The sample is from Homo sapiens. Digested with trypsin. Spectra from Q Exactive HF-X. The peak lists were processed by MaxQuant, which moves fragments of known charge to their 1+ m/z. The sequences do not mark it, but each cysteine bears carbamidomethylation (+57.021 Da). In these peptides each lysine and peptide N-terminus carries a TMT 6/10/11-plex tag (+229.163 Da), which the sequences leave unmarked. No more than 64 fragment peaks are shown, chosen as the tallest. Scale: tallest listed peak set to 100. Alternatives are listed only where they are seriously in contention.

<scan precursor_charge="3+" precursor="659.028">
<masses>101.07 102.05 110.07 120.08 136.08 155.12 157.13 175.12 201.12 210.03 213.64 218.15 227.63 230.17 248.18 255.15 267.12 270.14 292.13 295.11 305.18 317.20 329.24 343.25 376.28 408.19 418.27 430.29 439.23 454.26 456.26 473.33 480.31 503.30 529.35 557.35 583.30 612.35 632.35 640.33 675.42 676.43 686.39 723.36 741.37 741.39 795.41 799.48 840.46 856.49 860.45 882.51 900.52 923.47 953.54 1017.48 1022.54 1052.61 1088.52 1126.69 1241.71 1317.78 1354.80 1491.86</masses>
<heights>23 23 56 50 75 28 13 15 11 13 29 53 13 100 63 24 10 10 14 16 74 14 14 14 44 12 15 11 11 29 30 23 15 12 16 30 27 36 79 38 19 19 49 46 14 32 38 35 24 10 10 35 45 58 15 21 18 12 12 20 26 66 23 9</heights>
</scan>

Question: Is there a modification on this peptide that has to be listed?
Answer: The answer is no.

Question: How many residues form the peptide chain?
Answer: Residue count: 16.

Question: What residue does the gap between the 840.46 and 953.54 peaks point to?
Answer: Spacing 113.08 -> leucine or isoleucine (L/I), residue mass 113.08.

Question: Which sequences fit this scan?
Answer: TTAEYQVLVEGVPSPR (near certain)

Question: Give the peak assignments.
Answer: y1+ at 175.12; y4+ at 456.26; y6+ at 612.35; y7+ at 741.39; y8+ at 840.46; y9+ at 953.54; y10+ at 1052.61; b3+ at 503.30; b4+ at 632.35; b5+ at 795.41; b6+ at 923.47; b7+ at 1022.54; y2-NH3+ at 255.15; y4-NH3+ at 439.23; imm Q at 101.07; imm E at 102.05; imm Y at 136.08; intact tag at 230.17

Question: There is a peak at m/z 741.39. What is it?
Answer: The peak at m/z 741.39 belongs to y7+, i.e. the last 7 residues (EGVPSPR), charge 1+.